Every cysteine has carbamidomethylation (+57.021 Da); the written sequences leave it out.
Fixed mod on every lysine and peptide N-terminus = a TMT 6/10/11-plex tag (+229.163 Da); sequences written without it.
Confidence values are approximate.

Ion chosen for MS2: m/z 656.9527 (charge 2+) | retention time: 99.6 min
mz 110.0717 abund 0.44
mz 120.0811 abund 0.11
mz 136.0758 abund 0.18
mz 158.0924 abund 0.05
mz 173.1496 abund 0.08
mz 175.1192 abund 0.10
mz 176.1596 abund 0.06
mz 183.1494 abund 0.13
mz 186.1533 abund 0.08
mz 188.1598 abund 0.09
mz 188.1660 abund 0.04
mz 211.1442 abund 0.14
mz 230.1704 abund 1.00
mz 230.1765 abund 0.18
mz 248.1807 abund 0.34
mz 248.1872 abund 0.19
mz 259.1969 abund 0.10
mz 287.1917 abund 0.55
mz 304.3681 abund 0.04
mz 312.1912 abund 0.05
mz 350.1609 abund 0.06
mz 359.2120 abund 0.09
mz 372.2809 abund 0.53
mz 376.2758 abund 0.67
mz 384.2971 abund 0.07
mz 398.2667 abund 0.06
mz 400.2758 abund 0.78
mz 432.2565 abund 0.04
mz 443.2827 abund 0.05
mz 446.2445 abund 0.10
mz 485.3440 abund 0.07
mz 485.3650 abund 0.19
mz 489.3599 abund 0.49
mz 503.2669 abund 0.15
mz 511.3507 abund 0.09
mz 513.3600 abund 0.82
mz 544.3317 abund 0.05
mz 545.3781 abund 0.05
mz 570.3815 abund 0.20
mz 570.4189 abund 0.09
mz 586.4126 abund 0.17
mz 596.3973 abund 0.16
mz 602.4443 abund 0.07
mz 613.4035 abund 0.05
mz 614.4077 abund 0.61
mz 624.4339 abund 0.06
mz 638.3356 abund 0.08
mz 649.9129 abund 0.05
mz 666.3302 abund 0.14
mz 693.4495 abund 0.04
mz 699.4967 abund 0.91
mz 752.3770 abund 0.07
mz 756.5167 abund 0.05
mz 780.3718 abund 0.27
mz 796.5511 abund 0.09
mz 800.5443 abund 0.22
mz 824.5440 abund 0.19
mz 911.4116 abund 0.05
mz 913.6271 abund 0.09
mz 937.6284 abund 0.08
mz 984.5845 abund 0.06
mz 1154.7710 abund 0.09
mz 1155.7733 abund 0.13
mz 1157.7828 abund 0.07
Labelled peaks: 183.1494 int(PI-CO) | 211.1442 int(PI) | 230.1704 intact tag | 259.1969 a1 | 287.1917 b1 | 312.1912 int(LTP) | 372.2809 a2 | 376.2758 y1 | 400.2758 b2 | 485.3650 a3 | 489.3599 y2 | 513.3600 b3 | 586.4126 a4 | 596.3973 b4-H2O | 602.4443 y3 | 614.4077 b4 | 693.4495 b5-H2O | 699.4967 y4 | 796.5511 a6 | 800.5443 y5 | 824.5440 b6 | 913.6271 y6 | 937.6284 b7
Leading candidate: GLLTPIIK
Est. probability: 99%
Elemental formula: C57[13C]8H115N11[15N]2O14 | Calculated mass: 1311.8896 Da | Mass error: +1.0 ppm | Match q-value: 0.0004 | Precursor neutral mass: 1311.891 Da

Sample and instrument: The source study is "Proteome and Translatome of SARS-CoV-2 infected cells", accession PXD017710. Material from Homo sapiens was analysed. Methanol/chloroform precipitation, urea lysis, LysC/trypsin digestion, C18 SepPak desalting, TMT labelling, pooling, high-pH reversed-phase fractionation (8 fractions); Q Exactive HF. The sample: run type: fraction series; material: cells; fraction: 8. Proteins were subjected to digestion with trypsin. Note that the data were acquired on Q Exactive HF with HCD fragmentation.